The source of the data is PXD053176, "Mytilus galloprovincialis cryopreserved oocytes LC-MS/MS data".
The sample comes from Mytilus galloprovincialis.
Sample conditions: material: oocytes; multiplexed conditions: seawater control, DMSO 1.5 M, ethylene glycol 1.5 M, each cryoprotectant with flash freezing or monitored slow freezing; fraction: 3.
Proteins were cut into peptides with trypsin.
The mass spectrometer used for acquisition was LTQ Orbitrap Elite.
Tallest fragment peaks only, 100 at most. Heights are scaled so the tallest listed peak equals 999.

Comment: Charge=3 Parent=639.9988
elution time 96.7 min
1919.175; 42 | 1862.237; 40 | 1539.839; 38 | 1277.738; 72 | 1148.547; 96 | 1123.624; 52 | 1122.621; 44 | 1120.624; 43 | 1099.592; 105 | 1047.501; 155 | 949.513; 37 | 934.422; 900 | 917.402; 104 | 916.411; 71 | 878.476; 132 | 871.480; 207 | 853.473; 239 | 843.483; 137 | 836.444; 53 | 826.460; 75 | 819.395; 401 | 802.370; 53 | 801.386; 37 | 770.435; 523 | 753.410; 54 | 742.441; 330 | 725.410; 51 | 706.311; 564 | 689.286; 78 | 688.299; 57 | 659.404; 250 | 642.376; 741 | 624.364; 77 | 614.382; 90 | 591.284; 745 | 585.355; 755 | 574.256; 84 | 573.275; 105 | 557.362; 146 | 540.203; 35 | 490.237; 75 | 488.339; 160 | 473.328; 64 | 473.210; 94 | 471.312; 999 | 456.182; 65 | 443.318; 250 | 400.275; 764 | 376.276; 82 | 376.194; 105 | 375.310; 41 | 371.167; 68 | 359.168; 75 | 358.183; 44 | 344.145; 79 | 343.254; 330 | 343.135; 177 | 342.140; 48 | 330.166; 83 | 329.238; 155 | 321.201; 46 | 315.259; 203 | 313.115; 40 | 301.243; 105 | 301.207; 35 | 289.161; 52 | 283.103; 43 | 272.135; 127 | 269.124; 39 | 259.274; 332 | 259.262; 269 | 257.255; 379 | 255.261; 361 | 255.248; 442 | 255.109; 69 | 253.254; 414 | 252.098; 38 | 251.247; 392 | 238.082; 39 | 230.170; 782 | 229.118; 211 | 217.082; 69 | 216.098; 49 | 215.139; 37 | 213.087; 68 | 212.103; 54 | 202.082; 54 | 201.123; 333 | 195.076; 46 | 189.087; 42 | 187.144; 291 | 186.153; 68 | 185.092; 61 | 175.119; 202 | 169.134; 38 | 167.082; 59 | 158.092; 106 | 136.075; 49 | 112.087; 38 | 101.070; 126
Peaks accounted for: {"immonium Q": 101.07, "immonium R-NH3": 112.09, "y1-NH3+": 158.09, "y1+": 175.12, "internal-TI-CO": 187.14, "internal-DT-CO": 189.09, "internal-ID-CO": 201.12, "internal-NS": 202.08, "internal-TI": 215.14, "internal-TN": 216.10, "internal-DT": 217.08, "internal-ID": 229.12, "intact tag": 230.17, "y2-NH3+": 272.14, "y2+": 289.16, "a1+": 315.26, "internal-TID": 330.17, "b1+": 343.25, "internal-DID": 344.15, "y3-H2O+": 358.18, "y3-NH3+": 359.17, "internal-ANGQ": 371.17, "y3+": 376.19, "b2+": 400.28, "a3+": 443.32, "b3+": 471.31, "y4-NH3+": 473.21, "y4+": 490.24, "a4+": 557.36, "y5-H2O+": 573.28, "y5-NH3+": 574.26, "b4+": 585.36, "y5+": 591.28, "a5+": 614.38, "b5-H2O+": 624.36, "b5+": 642.38, "y6-H2O+": 688.30, "y6-NH3+": 689.29, "y6+": 706.31, "a6+": 742.44, "b6-NH3+": 753.41, "b6+": 770.44, "y7-H2O+": 801.39, "y7-NH3+": 802.37, "y7+": 819.40, "a7+": 843.48, "b7-H2O+": 853.47, "b7+": 871.48, "y8-H2O+": 916.41, "y8-NH3+": 917.40, "y8+": 934.42, "y9+": 1047.50, "b9+": 1099.59, "y10+": 1148.55}
Best match: [TMT6plex]-IGANGQTIDIDTNSNR (99%)
Modifications: a TMT 6/10/11-plex tag on the N-terminus; Formula: C75[13C]4H133N24[15N]O30; Precursor mass error: -0.5 ppm; Share of listed intensity explained: 71%; Protein match: Hemicentin (MGAL_10B047027, A0A8B6FU41); Residues: 977-992; Protein's organism: Mytilus galloprovincialis; Neutral mass: 1916.975 Da